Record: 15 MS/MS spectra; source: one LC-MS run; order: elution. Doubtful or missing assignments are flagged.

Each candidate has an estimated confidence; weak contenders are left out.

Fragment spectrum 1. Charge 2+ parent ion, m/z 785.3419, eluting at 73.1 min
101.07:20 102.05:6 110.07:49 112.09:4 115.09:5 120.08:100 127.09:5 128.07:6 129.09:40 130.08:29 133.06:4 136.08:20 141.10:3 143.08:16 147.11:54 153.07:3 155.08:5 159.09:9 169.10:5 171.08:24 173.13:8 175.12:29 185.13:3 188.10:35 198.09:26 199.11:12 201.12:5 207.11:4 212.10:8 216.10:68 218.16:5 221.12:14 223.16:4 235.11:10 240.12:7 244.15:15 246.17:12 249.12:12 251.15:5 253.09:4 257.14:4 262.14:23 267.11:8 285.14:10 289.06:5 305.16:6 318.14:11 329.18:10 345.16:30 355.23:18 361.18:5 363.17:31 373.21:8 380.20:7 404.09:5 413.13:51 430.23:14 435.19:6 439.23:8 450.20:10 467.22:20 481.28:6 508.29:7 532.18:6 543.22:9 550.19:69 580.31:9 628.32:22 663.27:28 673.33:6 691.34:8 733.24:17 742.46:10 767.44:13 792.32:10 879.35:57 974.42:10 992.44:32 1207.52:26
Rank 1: NTFSQLSELHC(triox)DK
Estimated probability: 90%
Mass error: -5.4 ppm | Cleavages seen: 11 of 12 | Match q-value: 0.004
Assigned peaks: 147.11 y1, 262.14 y2, 413.13 y3, 550.19 y4, 663.27 y5, 792.32 y6, 879.35 y7, 992.44 y8, 1207.52 y10, 216.10 b2, 363.17 b3, 450.20 b4, 691.34 b6, 130.08 y1-NH3, 532.18 y4-H2O, 974.42 y8-H2O, 198.09 b2-H2O, 345.16 b3-H2O, 673.33 b6-H2O, 188.10 a2, 173.13 int LS-CO, 201.12 int LS, 207.11 int FS-CO, 223.16 int LH-CO, 235.11 int FS, 251.15 int LH, 289.06 int HC(triox), 329.18 int SQL, 404.09 int HC(triox)D, 467.22 int SELH, 101.07 immonium Q, 110.07 immonium H, 120.08 immonium F

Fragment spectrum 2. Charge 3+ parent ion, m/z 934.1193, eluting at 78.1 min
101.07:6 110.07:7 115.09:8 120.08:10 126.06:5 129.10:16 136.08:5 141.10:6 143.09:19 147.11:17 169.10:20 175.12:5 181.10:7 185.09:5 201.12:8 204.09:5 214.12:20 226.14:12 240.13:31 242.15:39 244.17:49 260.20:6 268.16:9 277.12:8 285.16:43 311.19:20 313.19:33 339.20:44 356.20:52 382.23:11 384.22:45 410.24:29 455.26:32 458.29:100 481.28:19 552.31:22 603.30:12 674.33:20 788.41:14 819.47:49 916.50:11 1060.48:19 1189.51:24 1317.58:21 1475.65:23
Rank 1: AAVAAAPAAVAAADTTSAQEEQEAETEPK with an M+2 precursor
Estimated probability: 90%
Cleavages seen: 13 of 28 | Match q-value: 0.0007 | From protein: Serine/arginine repetitive matrix protein 1 (SRRM1, Q5ZMJ9)
Assigned peaks: 147.11 y1, 244.17 y2, 603.30 y5, 674.33 y6, 1060.48 y9, 1189.51 y10, 1317.58 y11, 1475.65 y13, 242.15 b3, 313.19 b4, 384.22 b5, 455.26 b6, 552.31 b7, 129.10 y1-H2O, 115.09 a2, 214.12 int AAA, 240.13 int AAP, 339.20 int PAAV, 410.24 int PAAVA, 481.28 int PAAVAA, 101.07 immonium Q

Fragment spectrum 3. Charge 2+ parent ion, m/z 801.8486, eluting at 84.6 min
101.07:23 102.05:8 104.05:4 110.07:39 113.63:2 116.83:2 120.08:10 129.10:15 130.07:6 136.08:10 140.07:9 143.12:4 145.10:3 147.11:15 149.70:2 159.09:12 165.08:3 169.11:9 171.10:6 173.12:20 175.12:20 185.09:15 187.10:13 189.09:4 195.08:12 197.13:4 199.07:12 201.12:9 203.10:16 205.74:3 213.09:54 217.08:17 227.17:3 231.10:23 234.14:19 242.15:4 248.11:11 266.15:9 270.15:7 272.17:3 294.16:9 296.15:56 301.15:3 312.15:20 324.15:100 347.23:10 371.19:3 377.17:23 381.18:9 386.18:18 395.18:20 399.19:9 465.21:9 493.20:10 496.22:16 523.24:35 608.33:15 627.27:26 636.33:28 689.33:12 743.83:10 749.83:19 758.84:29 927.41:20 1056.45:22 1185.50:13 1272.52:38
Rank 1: ETVSEESNVMC(mmts)LSK with an M+1 precursor
Estimated probability: 99%
Cleavages seen: 10 of 13 | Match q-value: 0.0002 | From protein: Elongation factor 2 (EEF2, Q90705)
Assigned peaks: 147.11 y1, 234.14 y2, 347.23 y3, 496.22 y4, 627.27 y5, 927.41 y8, 1056.45 y9, 1185.50 y10, 1272.52 y11, 231.10 b2, 129.10 y1-H2O, 213.09 b2-H2O, 312.15 b3-H2O, 399.19 b4-H2O, 203.10 a2, 301.15 int SNV, 104.05 immonium M

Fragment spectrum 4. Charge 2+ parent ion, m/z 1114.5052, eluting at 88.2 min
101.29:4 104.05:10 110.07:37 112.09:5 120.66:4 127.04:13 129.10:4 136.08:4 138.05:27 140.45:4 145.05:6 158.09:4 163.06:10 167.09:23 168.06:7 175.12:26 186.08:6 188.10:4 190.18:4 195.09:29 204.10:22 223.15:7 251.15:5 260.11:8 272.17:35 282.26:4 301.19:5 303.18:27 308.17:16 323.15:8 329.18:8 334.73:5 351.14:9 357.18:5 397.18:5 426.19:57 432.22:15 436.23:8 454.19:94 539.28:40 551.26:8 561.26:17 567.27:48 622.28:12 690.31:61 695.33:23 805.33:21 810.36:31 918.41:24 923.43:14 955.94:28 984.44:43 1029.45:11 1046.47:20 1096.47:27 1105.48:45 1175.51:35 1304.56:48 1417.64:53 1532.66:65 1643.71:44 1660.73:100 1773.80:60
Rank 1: MQGHIQDLEEQLDEEEGAR with an M+1 precursor
Estimated probability: 99%
Cleavages seen: 16 of 18 | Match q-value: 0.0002
Assigned peaks: 175.12 y1, 303.18 y3, 432.22 y4, 561.26 y5, 690.31 y6, 805.33 y7, 918.41 y8, 1046.47 y9, 1175.51 y10, 1304.56 y11, 1417.64 y12, 1532.66 y13, 1660.73 y14, 1773.80 y15, 955.94 y16 2+, 984.44 y17 2+, 260.11 b2, 454.19 b4, 567.27 b5, 695.33 b6, 810.36 b7, 923.43 b8, 158.09 y1-NH3, 1029.45 y9-NH3, 1643.71 y14-NH3, 426.19 a4, 539.28 a5, 1105.48 prec-NH3 2+, 167.09 int GH-CO, 195.09 int GH, 223.15 int HI-CO, 251.15 int HI, 308.17 int GHI, 323.15 int QGH, 357.18 int IQD, 436.23 int QGHI, 104.05 immonium M, 110.07 immonium H, 112.09 immonium R-NH3

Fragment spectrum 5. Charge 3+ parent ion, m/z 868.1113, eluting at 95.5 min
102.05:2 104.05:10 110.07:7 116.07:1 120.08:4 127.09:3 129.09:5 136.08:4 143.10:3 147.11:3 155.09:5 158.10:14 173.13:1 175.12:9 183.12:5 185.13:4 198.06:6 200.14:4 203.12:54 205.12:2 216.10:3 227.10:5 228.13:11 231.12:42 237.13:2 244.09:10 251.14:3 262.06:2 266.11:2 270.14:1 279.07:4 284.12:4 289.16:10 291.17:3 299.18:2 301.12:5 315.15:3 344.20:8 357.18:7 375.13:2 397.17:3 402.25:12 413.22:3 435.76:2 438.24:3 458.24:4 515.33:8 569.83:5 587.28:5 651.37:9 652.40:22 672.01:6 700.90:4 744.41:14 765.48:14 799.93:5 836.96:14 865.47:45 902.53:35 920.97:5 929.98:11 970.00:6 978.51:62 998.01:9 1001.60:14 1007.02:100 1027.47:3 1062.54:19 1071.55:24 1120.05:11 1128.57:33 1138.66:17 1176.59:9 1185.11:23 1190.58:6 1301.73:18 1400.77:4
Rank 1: MVLNEGPEGGQSVYHVHLHILGGR with an M+3 precursor
Estimated probability: 99%
Cleavages seen: 20 of 23 | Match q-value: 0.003
Assigned peaks: 175.12 y1, 289.16 y3, 402.25 y4, 515.33 y5, 652.40 y6, 765.48 y7, 902.53 y8, 1001.60 y9, 1138.66 y10, 569.83 y10 2+, 1301.73 y11, 651.37 y11 2+, 700.90 y12 2+, 744.41 y13 2+, 836.96 y15 2+, 865.47 y16 2+, 929.98 y17 2+, 978.51 y18 2+, 1007.02 y19 2+, 1071.55 y20 2+, 1128.57 y21 2+, 1185.11 y22 2+, 231.12 b2, 344.20 b3, 458.24 b4, 587.28 b5, 799.93 y14-NH3 2+, 920.97 y17-H2O 2+, 970.00 y18-NH3 2+, 998.01 y19-H2O 2+, 1062.54 y20-H2O 2+, 1120.05 y21-NH3 2+, 1176.59 y22-NH3 2+, 203.12 a2, 216.10 int QS, 228.13 int LN, 237.13 int HV, 244.09 int NE, 266.11 int EGP-H2O, 284.12 int EGP, 301.12 int NEG, 357.18 int LNE, 102.05 immonium E, 104.05 immonium M, 110.07 immonium H, 136.08 immonium Y

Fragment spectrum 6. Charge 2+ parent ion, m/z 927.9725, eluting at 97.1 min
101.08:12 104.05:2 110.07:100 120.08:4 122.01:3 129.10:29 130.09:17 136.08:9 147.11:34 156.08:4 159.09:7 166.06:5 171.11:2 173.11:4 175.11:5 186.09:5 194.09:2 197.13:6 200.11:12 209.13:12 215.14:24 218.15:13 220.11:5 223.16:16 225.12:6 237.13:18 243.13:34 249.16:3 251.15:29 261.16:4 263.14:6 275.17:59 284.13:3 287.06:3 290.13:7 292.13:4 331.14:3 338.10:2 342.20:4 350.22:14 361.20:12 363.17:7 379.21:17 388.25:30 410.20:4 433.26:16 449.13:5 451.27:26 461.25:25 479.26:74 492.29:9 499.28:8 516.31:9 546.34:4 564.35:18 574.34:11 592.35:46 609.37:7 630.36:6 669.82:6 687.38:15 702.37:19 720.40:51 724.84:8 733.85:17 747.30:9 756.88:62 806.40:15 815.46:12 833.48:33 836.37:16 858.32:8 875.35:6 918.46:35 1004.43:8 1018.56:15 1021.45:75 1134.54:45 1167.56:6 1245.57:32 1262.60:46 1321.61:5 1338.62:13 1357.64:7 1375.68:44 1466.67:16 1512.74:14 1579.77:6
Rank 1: EIVHLQIGQC(mmts)GNQIGAK with an M+1 precursor
Estimated probability: 99%
Cleavages seen: 14 of 16 | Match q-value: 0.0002
Assigned peaks: 147.11 y1, 218.15 y2, 275.17 y3, 388.25 y4, 516.31 y5, 630.36 y6, 687.38 y7, 836.37 y8, 1021.45 y10, 1134.54 y11, 1262.60 y12, 1375.68 y13, 1512.74 y14, 756.88 y14 2+, 806.40 y15 2+, 243.13 b2, 342.20 b3, 479.26 b4, 592.35 b5, 720.40 b6, 833.48 b7, 1018.56 b9, 1167.56 b10, 1338.62 b12, 669.82 b12 2+, 1466.67 b13, 733.85 b13 2+, 1579.77 b14, 130.09 y1-NH3, 499.28 y5-NH3, 1004.43 y10-NH3, 1245.57 y12-NH3, 225.12 b2-H2O, 461.25 b4-H2O, 574.34 b5-H2O, 1321.61 b12-NH3, 724.84 b13-H2O 2+, 215.14 a2, 451.27 a4, 564.35 a5, 918.46 prec-H2O 2+, 171.11 int IG, 186.09 int GQ, 223.16 int HL-CO, 237.13 int VH, 251.15 int HL, 350.22 int IVH, 379.21 int HLQ, 449.13 int QC(mmts)GN, 492.29 int HLQI, 110.07 immonium H

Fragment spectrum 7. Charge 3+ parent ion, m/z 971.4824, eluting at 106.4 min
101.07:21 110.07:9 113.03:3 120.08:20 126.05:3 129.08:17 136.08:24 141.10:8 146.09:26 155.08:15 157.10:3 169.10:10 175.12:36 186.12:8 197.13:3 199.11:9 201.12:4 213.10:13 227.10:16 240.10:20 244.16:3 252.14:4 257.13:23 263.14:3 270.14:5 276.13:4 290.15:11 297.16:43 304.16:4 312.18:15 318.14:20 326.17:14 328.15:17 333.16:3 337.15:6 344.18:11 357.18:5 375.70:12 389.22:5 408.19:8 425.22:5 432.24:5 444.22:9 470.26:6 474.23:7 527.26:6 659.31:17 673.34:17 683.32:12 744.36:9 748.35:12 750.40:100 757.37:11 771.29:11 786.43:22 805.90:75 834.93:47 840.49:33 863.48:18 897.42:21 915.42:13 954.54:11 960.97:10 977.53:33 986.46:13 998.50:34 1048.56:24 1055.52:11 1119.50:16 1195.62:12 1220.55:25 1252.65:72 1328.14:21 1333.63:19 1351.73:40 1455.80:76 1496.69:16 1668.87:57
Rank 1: QQPAQFTNPETPGYVGFANLPNQVHR with an M+2 precursor
Estimated probability: 99%
Cleavages seen: 14 of 25 | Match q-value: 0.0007 | From protein: Septin (SEPTIN2, A0A8V1A0E1)
Assigned peaks: 175.12 y1, 312.18 y2, 750.40 y6, 375.70 y6 2+, 863.48 y7, 432.24 y7 2+, 977.53 y8, 1048.56 y9, 1195.62 y10, 1252.65 y11, 1351.73 y12, 1668.87 y15, 834.93 y15 2+, 998.50 y18 2+, 1055.52 y19 2+, 257.13 b2, 425.22 b4, 915.42 b8, 240.10 b2-NH3, 337.15 b3-NH3, 408.19 b4-NH3, 683.32 b6-NH3, 897.42 b8-H2O, 101.07 a1, 141.10 int PA-CO, 155.08 int PG, 157.10 int VG, 169.10 int PA, 199.11 int TP, 227.10 int PE, 276.13 int QF, 297.16 int QPA, 304.16 int VGF, 318.14 int PGY, 328.15 int PET, 333.16 int FAN, 444.22 int PAQF, 474.23 int PGYVG, 659.31 int PAQFTN, 110.07 immonium H, 120.08 immonium F, 136.08 immonium Y

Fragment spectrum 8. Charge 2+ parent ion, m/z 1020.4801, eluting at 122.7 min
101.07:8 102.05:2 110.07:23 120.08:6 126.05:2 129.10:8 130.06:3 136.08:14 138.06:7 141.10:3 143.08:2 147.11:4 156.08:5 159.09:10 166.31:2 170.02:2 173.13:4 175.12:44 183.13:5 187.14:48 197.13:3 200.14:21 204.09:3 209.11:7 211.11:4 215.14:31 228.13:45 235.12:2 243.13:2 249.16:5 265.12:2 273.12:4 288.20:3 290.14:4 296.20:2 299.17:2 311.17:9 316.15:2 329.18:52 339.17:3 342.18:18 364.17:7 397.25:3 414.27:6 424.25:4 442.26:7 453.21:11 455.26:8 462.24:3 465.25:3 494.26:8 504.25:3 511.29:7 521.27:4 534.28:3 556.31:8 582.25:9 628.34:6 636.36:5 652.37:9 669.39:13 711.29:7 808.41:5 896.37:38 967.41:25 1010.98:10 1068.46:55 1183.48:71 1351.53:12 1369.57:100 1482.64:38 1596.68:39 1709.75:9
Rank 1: TINLNLWDTAGQEEYDR with an M+2 precursor
Estimated probability: 99%
Cleavages seen: 14 of 16 | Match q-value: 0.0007 | From protein: Rho-related GTP-binding protein RhoG (RHOG, R4GMA6)
Assigned peaks: 175.12 y1, 290.14 y2, 453.21 y3, 582.25 y4, 711.29 y5, 896.37 y7, 967.41 y8, 1068.46 y9, 1183.48 y10, 1369.57 y11, 1482.64 y12, 1596.68 y13, 1709.75 y14, 215.14 b2, 329.18 b3, 442.26 b4, 556.31 b5, 669.39 b6, 273.12 y2-NH3, 1351.53 y11-H2O, 197.13 b2-H2O, 311.17 b3-H2O, 424.25 b4-H2O, 652.37 b6-NH3, 187.14 a2, 414.27 a4, 200.14 int IN-CO, 228.13 int IN, 342.18 int NLN, 455.26 int INLN, 101.07 immonium Q, 136.08 immonium Y, 159.09 immonium W

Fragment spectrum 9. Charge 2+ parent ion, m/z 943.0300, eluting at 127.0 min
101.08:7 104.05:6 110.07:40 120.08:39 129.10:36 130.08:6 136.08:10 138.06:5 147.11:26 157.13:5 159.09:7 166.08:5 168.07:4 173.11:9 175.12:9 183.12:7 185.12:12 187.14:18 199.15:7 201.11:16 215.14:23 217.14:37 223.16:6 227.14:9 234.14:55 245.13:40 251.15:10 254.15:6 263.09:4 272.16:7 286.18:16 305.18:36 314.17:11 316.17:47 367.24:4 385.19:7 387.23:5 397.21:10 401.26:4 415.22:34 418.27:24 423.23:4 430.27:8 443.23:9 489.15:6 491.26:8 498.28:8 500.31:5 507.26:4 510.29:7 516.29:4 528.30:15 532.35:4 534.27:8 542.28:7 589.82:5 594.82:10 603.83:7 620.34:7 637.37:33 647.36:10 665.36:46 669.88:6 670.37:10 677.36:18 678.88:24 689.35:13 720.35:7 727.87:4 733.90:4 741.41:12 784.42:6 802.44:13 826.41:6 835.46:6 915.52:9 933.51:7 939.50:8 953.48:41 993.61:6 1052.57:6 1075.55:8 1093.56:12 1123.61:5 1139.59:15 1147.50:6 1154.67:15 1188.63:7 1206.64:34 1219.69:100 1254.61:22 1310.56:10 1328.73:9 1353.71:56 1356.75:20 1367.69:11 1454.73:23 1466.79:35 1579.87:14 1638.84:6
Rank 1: TLAELHPETTLFIIASK with an M+1 precursor
Estimated probability: 99%
Cleavages seen: 13 of 16 | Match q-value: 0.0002
Assigned peaks: 147.11 y1, 234.14 y2, 305.18 y3, 418.27 y4, 993.61 y9, 1219.69 y11, 1356.75 y12, 678.88 y12 2+, 835.46 y15 2+, 215.14 b2, 286.18 b3, 415.22 b4, 528.30 b5, 665.36 b6, 1093.56 b10, 1206.64 b11, 603.83 b11 2+, 1353.71 b12, 677.36 b12 2+, 1466.79 b13, 733.90 b13 2+, 1579.87 b14, 129.10 y1-H2O, 669.88 y12-H2O 2+, 670.37 y12-NH3 2+, 397.21 b4-H2O, 510.29 b5-H2O, 647.36 b6-H2O, 1075.55 b10-H2O, 1188.63 b11-H2O, 594.82 b11-H2O 2+, 187.14 a2, 387.23 a4, 500.31 a5, 637.37 a6, 933.51 prec-H2O 2+, 223.16 int LH-CO, 251.15 int LH, 254.15 int IAS-H2O, 272.16 int IAS, 542.28 int PETTL, 689.35 int PETTLF, 110.07 immonium H, 120.08 immonium F

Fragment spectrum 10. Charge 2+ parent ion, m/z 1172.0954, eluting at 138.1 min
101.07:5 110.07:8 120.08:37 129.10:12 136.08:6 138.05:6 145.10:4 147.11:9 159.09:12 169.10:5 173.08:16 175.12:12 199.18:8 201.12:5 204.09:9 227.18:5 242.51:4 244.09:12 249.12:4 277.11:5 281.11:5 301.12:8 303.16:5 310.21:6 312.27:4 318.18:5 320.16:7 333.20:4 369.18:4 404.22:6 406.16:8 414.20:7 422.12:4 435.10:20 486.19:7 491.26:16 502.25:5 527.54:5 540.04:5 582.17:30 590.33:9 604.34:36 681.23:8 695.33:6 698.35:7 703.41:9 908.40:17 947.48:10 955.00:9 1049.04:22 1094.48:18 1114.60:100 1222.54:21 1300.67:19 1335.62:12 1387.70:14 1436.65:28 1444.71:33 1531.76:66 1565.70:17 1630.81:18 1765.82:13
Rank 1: IIN(deam)GQNAVSGSWPWQVSLQTR with an M+1 precursor
Estimated probability: 75%
Other candidates: IINGQN(deam)AVSGSWPWQVSLQTR with an M+1 precursor, probability 10%; IINGQ(deam)NAVSGSWPWQVSLQTR with an M+1 precursor, probability 5%
From protein: Chymotrypsin like (CTRL, A0A8V0ZU28)
Assigned peaks for the first candidate: 175.12 y1, 404.22 y3, 604.34 y5, 703.41 y6, 1114.60 y9, 1300.67 y10, 1387.70 y11, 1444.71 y12, 1531.76 y13, 1630.81 y14, 227.18 b2, 695.33 b7-NH3, 199.18 a2, 201.12 int SL, 301.12 int N(deam)GQ, 414.20 int IN(deam)GQ, 101.07 immonium Q, 159.09 immonium W

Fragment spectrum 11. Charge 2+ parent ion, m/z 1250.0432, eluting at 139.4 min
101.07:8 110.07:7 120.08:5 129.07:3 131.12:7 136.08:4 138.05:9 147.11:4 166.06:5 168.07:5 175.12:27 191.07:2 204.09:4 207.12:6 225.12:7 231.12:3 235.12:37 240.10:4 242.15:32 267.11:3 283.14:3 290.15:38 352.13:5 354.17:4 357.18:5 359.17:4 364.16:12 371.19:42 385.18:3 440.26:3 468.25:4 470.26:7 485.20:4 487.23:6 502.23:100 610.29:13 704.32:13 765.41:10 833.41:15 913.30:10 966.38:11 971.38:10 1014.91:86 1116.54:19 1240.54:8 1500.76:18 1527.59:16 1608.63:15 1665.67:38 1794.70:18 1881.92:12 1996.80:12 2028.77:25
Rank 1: LQEVPHEGPMC(mmts)DLLWSDPDDR with an M+1 precursor
Estimated probability: 99%
Cleavages seen: 11 of 20 | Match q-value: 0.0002
Assigned peaks: 175.12 y1, 290.15 y2, 502.23 y4, 1116.54 y9, 1608.63 y13, 1665.67 y14, 1794.70 y15, 966.38 y16 2+, 1014.91 y17 2+, 242.15 b2, 371.19 b3, 470.26 b4, 833.41 b7, 485.20 y4-NH3, 225.12 b2-NH3, 354.17 b3-NH3, 1240.54 prec-H2O 2+, 207.12 int PH-CO, 235.12 int PH, 267.11 int HE, 357.18 int QEV, 364.16 int PHE, 101.07 immonium Q, 110.07 immonium H

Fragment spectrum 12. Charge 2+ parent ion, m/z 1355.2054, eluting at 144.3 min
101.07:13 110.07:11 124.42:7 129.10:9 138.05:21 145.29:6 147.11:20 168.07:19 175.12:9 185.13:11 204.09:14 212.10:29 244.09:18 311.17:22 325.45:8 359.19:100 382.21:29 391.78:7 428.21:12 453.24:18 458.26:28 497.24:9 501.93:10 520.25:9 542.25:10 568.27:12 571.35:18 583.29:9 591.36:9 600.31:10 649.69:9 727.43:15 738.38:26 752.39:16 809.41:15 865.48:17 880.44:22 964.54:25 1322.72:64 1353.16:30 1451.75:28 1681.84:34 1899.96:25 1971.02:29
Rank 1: ALQDPNVAAFMVEPIQGEAGVIVPDK with an M+1 precursor
Estimated probability: 90%
Cleavages seen: 12 of 25 | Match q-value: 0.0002 | From protein: Ornithine aminotransferase (OAT, Q5ZJ29)
Assigned peaks: 147.11 y1, 359.19 y3, 458.26 y4, 571.35 y5, 727.43 y7, 1322.72 y13, 1451.75 y14, 1899.96 y18, 1971.02 y19, 185.13 b2, 428.21 b4, 738.38 b7, 809.41 b8, 880.44 b9, 129.10 y1-H2O, 212.10 int PN, 244.09 int QD, 311.17 int PNV, 382.21 int PNVA, 453.24 int PNVAA, 600.31 int PNVAAF, 101.07 immonium Q

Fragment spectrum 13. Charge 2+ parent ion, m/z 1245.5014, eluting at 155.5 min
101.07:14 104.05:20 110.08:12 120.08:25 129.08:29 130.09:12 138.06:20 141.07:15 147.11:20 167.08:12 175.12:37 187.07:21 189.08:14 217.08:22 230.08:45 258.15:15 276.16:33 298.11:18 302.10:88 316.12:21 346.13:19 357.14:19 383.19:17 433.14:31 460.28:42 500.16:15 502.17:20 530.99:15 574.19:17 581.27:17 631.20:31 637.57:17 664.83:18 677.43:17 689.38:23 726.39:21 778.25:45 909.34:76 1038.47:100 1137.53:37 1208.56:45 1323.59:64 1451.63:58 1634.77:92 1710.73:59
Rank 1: N(deam)ADMSEEMQQDAVEC(mmts)ATQALEK with an M+2 precursor
Estimated probability: 90%
Cleavages seen: 13 of 21
Assigned peaks: 147.11 y1, 276.16 y2, 460.28 y4, 689.38 y6, 1038.47 y9, 1137.53 y10, 1208.56 y11, 1323.59 y12, 1451.63 y13, 1710.73 y15, 187.07 b2, 302.10 b3, 433.14 b4, 778.25 b7, 130.09 y1-NH3, 258.15 y2-H2O, 502.17 b5-H2O, 631.20 b6-H2O, 189.08 int SE-CO, 217.08 int SE, 346.13 int SEE, 101.07 immonium Q, 104.05 immonium M

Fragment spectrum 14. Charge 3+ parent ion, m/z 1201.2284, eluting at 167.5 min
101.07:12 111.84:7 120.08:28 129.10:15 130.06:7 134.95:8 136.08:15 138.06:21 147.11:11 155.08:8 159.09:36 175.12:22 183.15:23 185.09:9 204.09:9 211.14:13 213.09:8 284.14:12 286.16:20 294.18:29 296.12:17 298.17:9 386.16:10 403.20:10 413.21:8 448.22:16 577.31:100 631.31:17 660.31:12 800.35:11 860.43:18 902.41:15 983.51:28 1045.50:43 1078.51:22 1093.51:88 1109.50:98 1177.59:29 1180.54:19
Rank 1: IGYNPDTVAFVPISGWNGDNM(ox)LEPSSNMPWFK with an M+2 precursor
Estimated probability: 50%
Other candidates: IGYNPDTVAFVPISGWNGDNMLEPSSNM(ox)PWFK with an M+2 precursor, probability 15%; IGYNPDTVAFVP(ox)ISGWNGDNMLEPSSNMPWFK with an M+2 precursor, probability 15%; IGYNPDTVAFVPISGWNGDNMLEP(ox)SSNMPWFK with an M+2 precursor, probability 5%
Localization is not certain.
Assigned peaks for the first candidate: 147.11 y1, 294.18 y2, 577.31 y4, 1093.51 y9, 448.22 b4, 660.31 b6, 860.43 b8, 1078.51 b10, 1177.59 b11, 185.09 int PS, 213.09 int PD, 284.14 int PW, 298.17 int PIS, 631.31 int PDTVAF, 120.08 immonium F, 136.08 immonium Y, 159.09 immonium W

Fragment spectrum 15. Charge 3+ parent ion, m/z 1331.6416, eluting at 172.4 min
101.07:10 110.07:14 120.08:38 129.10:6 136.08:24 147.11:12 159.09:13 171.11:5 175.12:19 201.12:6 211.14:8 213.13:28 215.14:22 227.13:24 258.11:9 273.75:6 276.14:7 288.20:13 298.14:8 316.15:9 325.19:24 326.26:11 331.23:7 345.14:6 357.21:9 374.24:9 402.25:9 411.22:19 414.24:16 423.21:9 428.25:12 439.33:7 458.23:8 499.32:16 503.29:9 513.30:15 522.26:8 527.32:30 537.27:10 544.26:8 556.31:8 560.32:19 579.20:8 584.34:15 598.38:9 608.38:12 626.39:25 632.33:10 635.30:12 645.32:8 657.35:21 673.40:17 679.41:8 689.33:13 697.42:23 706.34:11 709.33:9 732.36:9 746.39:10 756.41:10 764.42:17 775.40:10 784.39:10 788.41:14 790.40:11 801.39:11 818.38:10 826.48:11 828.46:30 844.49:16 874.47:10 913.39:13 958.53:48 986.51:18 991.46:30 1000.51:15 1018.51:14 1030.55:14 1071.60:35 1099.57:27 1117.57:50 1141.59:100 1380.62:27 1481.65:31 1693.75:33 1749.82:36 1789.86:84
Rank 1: WVHPEIDNPEYTPDPN(deam)LYAYDSFGVIGLDLWQVK with an M+1 precursor
Estimated probability: 70%
Other candidates: WVHPEIDNPEYTPDPNLYAYDSFGVIGLDLWQVK with an M+2 precursor, probability 20%
Either deamidation, or the instrument picked a heavier isotope.
Assigned peaks for the first candidate: 147.11 y1, 374.24 y3, 560.32 y4, 673.40 y5, 958.53 y8, 423.21 b3, 991.46 b8, 1380.62 b11, 1693.75 b14, 129.10 y1-H2O, 357.21 y3-NH3, 316.15 b5-H2O 2+, 101.07 immonium Q, 110.07 immonium H, 120.08 immonium F, 136.08 immonium Y, 159.09 immonium W

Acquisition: The material is from Gallus gallus. Spleen homogenized in SDS buffer, FASP digestion with trypsin/LysC after TCEP reduction and MMTS alkylation; nanoAcquity UPLC RP-18 160 min gradient, Q Exactive, data-dependent top-12 MS/MS, label-free quantification. Sample details: strain: specific-pathogen-free White Leghorn; material: spleen; time: 4 days post-infection. Peptides were produced with trypsin as the protease. Data were collected on Q Exactive.